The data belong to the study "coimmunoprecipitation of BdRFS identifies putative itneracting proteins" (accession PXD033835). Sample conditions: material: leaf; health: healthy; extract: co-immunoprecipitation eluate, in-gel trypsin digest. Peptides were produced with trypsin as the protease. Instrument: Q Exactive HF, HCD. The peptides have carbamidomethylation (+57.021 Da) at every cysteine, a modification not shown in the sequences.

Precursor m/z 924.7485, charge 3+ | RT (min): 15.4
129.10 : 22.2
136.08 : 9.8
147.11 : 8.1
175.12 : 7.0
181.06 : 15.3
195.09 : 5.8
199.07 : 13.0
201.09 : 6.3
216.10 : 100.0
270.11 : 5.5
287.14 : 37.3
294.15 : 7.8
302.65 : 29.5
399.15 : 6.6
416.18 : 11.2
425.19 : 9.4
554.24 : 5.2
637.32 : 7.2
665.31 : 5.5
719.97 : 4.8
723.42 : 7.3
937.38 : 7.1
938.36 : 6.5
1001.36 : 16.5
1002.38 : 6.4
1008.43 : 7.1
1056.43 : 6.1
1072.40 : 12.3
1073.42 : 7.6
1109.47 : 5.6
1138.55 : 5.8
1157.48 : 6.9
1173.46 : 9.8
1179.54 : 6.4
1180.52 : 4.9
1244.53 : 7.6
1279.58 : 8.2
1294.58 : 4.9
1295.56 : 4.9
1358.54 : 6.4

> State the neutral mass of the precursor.
The calculation (m/z − 1.00728) × 3 returns 2771.224 Da.

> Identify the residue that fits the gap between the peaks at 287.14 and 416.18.
Difference 129.04, in line with glutamate (E) (residue mass 129.04).

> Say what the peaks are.
y1-H2O 129.10 | imm. Y 136.08 | y1 147.11 | GH internal 195.09 | b2-NH3 199.07 | AE internal 201.09 | b2 216.10 | b3-NH3 270.11 | b3 287.14 | y2 294.15 | b4-NH3 399.15 | b4 416.18 | y3 425.19 | y4 554.24 | y8-CH4SO 937.38 | y9 1072.40 | b11 1138.55 | y10 1173.46 | y12 1358.54

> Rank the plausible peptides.
SQAETGEIKGHYLNATAGTCEEMM[+15.9949]K
Estimated confidence: very likely
Alternative assignments: SQAETGEIKGHYLNATAGTCEEM[+15.9949]MK [long shot]

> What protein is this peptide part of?
Ribulose bisphosphate carboxylase large chain (rbcL, B3TN59), residues 228 to 252 (not unique: other genes encoding it, 3).

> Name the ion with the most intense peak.
The ion observed at m/z 216.10 is b2. It represents the first 2 residues (SQ), charge 1+.

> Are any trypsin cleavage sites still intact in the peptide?
1, on the C-terminal side of K9.

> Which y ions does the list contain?
y1, y2, y3, y4, y9, y10 and y12.